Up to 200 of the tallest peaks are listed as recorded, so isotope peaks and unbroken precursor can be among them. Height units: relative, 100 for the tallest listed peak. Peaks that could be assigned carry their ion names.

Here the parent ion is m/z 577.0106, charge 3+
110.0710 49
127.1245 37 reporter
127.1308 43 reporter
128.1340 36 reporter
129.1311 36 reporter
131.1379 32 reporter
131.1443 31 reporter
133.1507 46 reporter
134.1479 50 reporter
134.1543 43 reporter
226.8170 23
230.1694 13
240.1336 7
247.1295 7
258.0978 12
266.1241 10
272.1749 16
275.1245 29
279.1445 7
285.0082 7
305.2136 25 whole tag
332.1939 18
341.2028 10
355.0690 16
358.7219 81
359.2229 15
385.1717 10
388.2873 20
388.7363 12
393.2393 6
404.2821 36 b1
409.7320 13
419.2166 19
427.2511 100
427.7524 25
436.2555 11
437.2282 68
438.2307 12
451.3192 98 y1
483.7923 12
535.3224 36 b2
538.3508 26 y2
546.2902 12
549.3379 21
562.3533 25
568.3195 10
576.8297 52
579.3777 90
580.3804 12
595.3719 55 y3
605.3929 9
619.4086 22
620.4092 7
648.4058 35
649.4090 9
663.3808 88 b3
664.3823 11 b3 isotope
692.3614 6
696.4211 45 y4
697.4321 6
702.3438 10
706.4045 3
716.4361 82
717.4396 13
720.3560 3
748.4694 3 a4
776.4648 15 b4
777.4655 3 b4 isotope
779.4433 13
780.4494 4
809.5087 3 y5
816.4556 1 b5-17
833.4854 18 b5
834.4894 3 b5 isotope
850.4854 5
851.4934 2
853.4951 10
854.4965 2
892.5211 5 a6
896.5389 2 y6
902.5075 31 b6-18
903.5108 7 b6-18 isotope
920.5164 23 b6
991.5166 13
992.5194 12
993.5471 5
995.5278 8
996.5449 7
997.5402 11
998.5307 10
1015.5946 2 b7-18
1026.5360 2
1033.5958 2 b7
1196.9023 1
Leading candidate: (+304.21)-VMQLGSLTGSK(+304.21)
Est. probability: 99%
Molecular formula: C63[13C]14H135N15[15N]4O22S; Calculated monoisotopic mass: 1728.0101 Da; Precursor error: -0.1 ppm; Bonds covered: 10 of 10; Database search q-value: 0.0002; Observed mass: 1728.010 Da; Order taken from the database: none

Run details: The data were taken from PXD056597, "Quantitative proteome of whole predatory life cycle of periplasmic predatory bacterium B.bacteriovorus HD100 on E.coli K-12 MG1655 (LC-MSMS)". The specimen is from Bdellovibrio bacteriovorus HD100. Recorded for this sample: strain: HD100 and K-12 MG1655; material: cell pellet; genotype: wild type; medium: Ca/HEPES buffer. Digest: trypsin. MS/MS acquired on Orbitrap Fusion Lumos.